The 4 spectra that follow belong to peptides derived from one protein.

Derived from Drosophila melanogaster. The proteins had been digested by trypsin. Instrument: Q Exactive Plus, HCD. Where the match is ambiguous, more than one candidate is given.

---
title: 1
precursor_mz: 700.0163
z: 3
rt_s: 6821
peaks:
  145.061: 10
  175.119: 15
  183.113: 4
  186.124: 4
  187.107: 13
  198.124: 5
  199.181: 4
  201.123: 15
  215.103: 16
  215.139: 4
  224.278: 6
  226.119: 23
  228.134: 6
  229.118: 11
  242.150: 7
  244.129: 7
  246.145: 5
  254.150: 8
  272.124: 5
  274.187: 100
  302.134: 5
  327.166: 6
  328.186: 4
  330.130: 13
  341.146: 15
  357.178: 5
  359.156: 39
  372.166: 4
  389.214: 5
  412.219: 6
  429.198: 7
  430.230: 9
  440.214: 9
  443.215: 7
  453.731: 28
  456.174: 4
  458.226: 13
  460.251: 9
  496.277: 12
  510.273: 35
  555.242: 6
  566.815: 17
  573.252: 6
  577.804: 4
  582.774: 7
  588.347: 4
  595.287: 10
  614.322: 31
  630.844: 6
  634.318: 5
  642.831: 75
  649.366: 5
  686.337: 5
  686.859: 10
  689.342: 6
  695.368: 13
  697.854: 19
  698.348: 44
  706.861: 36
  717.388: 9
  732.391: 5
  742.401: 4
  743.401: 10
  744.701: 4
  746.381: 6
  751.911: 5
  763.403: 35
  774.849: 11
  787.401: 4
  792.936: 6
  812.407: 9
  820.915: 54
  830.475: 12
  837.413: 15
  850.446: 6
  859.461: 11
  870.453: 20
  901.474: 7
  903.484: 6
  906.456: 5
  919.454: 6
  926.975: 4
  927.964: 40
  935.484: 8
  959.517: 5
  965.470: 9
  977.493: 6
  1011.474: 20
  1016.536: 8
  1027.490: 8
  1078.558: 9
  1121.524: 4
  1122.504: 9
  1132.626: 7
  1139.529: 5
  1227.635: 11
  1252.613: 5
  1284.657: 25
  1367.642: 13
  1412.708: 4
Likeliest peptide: GSVDVDIQGPNGEIEKADVR (very high, 99%)
What each peak is: 175.119 [y1], 274.187 [y2], 389.214 [y3], 460.251 [y4], 588.347 [y5], 717.388 [y6], 830.475 [y7], 959.517 [y8], 1016.536 [y9], 1227.635 [y11], 614.322 [y11^2], 1284.657 [y12], 642.831 [y12^2], 1412.708 [y13], 706.861 [y13^2], 763.403 [y14^2], 820.915 [y15^2], 870.453 [y16^2], 927.964 [y17^2], 977.493 [y18^2], 145.061 [b2], 244.129 [b3], 359.156 [b4], 458.226 [b5], 573.252 [b6], 686.337 [b7], 1139.529 [b12], 634.318 [y12-NH3^2], 697.854 [y13-H2O^2], 698.348 [y13-NH3^2], 812.407 [y15-NH3^2], 919.454 [y17-NH3^2], 226.119 [b3-H2O], 341.146 [b4-H2O], 440.214 [b5-H2O], 555.242 [b6-H2O], 1121.524 [b12-H2O], 1122.504 [b12-NH3], 430.230 [a5], 187.107 [internal-SV], 201.123 [internal-DI-CO], 215.103 [internal-VD], 229.118 [internal-DI], 242.150 [internal-IQ], 302.134 [internal-SVD], 328.186 [internal-VDI], 330.130 [internal-DVD], 357.178 [internal-DIQ], 429.198 [internal-VDVD], 443.215 [internal-DVDI]

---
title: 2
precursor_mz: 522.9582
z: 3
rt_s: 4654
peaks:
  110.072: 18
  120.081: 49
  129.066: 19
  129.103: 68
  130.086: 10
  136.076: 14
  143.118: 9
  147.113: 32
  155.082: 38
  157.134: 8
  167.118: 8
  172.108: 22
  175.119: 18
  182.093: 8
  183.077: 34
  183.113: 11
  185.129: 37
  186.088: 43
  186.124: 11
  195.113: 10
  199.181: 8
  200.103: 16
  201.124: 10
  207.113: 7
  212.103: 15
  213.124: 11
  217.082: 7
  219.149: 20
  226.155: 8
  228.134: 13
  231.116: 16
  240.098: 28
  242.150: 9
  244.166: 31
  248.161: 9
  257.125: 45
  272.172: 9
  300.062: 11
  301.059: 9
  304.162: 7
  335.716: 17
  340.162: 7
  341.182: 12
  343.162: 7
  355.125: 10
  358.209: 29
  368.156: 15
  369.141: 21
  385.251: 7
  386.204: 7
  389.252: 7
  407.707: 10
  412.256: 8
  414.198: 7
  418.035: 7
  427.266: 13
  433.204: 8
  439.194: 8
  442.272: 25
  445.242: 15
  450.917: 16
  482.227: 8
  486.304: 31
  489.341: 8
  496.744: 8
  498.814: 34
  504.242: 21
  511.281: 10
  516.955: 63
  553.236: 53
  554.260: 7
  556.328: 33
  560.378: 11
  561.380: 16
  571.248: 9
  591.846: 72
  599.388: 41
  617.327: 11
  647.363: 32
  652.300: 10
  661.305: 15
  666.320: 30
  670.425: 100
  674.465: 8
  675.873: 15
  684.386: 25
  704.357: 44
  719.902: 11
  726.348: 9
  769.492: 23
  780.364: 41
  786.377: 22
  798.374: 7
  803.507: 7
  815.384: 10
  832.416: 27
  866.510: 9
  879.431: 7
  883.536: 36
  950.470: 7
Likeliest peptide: QAGQADINVAIKNPK (very high, 99%)
What each peak is: 147.113 [y1], 244.166 [y2], 358.209 [y3], 486.304 [y4], 599.388 [y5], 670.425 [y6], 335.716 [y6^2], 769.492 [y7], 385.251 [y7^2], 883.536 [y8], 442.272 [y8^2], 498.814 [y9^2], 556.328 [y10^2], 591.846 [y11^2], 684.386 [y13^2], 719.902 [y14^2], 200.103 [b2], 257.125 [b3], 571.248 [b6], 798.374 [b8], 129.103 [y1-H2O], 130.086 [y1-NH3], 226.155 [y2-H2O], 341.182 [y3-NH3], 866.510 [y8-NH3], 647.363 [y12-NH3^2], 675.873 [y13-NH3^2], 182.093 [b2-H2O], 183.077 [b2-NH3], 240.098 [b3-NH3], 368.156 [b4-NH3], 439.194 [b5-NH3], 553.236 [b6-H2O], 666.320 [b7-H2O], 780.364 [b8-H2O], 879.431 [b9-H2O], 950.470 [b10-H2O], 172.108 [a2], 516.955 [p-H2O^3], 129.066 [internal-AG], 157.134 [internal-AI-CO], 185.129 [internal-AI], 186.088 [internal-GQ], 212.103 [internal-NP], 228.134 [internal-IN], 343.162 [internal-DIN], 414.198 [internal-ADIN], 427.266 [internal-AIKN]

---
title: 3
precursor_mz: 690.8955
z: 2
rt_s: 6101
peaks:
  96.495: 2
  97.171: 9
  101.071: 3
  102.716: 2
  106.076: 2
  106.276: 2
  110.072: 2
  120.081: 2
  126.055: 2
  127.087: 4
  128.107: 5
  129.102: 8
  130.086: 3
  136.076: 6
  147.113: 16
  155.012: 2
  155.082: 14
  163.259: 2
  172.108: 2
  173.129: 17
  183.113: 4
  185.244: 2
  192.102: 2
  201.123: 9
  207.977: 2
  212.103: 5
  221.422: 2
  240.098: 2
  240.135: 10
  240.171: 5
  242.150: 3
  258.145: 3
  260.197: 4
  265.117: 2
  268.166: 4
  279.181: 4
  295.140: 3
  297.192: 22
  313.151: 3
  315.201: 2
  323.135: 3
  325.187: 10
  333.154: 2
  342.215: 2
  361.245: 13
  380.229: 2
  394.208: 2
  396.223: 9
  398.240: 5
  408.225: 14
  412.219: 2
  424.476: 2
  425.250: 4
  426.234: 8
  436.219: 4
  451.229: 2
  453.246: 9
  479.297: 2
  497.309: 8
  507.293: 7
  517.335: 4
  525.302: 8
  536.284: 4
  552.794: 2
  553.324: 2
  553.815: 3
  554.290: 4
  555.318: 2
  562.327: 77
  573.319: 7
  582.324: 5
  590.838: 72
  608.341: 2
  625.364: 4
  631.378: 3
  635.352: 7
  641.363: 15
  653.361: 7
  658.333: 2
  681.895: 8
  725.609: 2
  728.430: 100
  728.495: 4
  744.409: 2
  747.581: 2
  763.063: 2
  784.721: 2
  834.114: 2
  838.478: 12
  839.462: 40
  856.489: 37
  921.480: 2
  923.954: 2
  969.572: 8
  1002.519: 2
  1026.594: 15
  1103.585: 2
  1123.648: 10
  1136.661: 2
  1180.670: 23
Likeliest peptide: VTGPGIQPNGVTIK (very high, 99%)
What each peak is: 147.113 [y1], 260.197 [y2], 361.245 [y3], 517.335 [y5], 631.378 [y6], 728.430 [y7], 856.489 [y8], 969.572 [y9], 1026.594 [y10], 1123.648 [y11], 562.327 [y11^2], 1180.670 [y12], 590.838 [y12^2], 641.363 [y13^2], 201.123 [b2], 258.145 [b3], 412.219 [b5], 525.302 [b6], 653.361 [b7], 921.480 [b10], 129.102 [y1-H2O], 130.086 [y1-NH3], 838.478 [y8-H2O], 839.462 [y8-NH3], 553.324 [y11-H2O^2], 553.815 [y11-NH3^2], 582.324 [y12-NH3^2], 183.113 [b2-H2O], 240.135 [b3-H2O], 394.208 [b5-H2O], 507.293 [b6-H2O], 635.352 [b7-H2O], 1103.585 [b12-H2O], 173.129 [a2], 497.309 [a6], 625.364 [a7], 681.895 [p-H2O^2], 127.087 [internal-GP-CO], 155.082 [internal-GP], 212.103 [internal-PN], 242.150 [internal-IQ], 268.166 [internal-PGI], 313.151 [internal-TGPG], 325.187 [internal-GPGI], 396.223 [internal-PGIQ], 453.246 [internal-IQPN], 101.071 [imm. Q]

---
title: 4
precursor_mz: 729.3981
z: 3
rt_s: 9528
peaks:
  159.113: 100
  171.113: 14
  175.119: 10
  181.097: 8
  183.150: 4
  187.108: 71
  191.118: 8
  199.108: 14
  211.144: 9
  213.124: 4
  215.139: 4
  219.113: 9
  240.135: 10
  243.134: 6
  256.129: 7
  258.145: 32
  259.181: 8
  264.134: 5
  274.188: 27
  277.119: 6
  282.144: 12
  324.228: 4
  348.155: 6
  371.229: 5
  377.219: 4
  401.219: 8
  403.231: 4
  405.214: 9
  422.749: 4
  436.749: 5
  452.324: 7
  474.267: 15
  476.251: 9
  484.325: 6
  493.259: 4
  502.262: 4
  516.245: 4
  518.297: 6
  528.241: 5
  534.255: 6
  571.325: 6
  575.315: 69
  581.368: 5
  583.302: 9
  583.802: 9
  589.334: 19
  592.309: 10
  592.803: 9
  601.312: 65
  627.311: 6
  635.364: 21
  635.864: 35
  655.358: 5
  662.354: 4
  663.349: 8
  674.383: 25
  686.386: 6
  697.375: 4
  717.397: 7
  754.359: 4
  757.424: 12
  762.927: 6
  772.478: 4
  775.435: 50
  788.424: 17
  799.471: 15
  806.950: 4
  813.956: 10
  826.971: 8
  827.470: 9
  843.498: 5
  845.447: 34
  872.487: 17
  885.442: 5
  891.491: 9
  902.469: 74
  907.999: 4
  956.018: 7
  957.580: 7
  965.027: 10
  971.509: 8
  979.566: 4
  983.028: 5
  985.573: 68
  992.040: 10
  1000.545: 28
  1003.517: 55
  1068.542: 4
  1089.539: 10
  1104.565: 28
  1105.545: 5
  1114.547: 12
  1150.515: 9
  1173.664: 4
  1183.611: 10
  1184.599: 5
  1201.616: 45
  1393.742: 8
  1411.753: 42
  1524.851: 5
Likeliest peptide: SVAFEKLPLPTTGGNVTAEVR (very high, 99%)
What each peak is: 175.119 [y1], 274.188 [y2], 403.231 [y3], 474.267 [y4], 575.315 [y5], 674.383 [y6], 788.424 [y7], 845.447 [y8], 902.469 [y9], 1003.517 [y10], 502.262 [y10^2], 1104.565 [y11], 1201.616 [y12], 601.312 [y12^2], 1411.753 [y14], 1524.851 [y15], 762.927 [y15^2], 826.971 [y16^2], 891.491 [y17^2], 965.027 [y18^2], 1000.545 [y19^2], 187.108 [b2], 258.145 [b3], 405.214 [b4], 534.255 [b5], 662.354 [b6], 775.435 [b7], 872.487 [b8], 436.749 [b8^2], 985.573 [b9], 885.442 [y9-NH3], 493.259 [y10-H2O^2], 1183.611 [y12-H2O], 1184.599 [y12-NH3], 592.309 [y12-H2O^2], 592.803 [y12-NH3^2], 1393.742 [y14-H2O], 697.375 [y14-H2O^2], 956.018 [y18-H2O^2], 992.040 [y19-NH3^2], 240.135 [b3-H2O], 516.245 [b5-H2O], 757.424 [b7-H2O], 159.113 [a2], 377.219 [a4], 957.580 [a9], 171.113 [internal-VA], 181.097 [internal-PT-H2O], 183.150 [internal-LP-CO], 191.118 [internal-AF-CO], 199.108 [internal-PT], 211.144 [internal-LP], 219.113 [internal-AF], 277.119 [internal-FE], 324.228 [internal-LPL], 348.155 [internal-AFE], 371.229 [internal-EKL], 452.324 [internal-KLPL], 476.251 [internal-AFEK], 518.297 [internal-FEKL], 528.241 [internal-PTTGGN], 827.470 [y16^2+i]

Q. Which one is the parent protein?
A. Filamin-A (cher, Q9VEN1).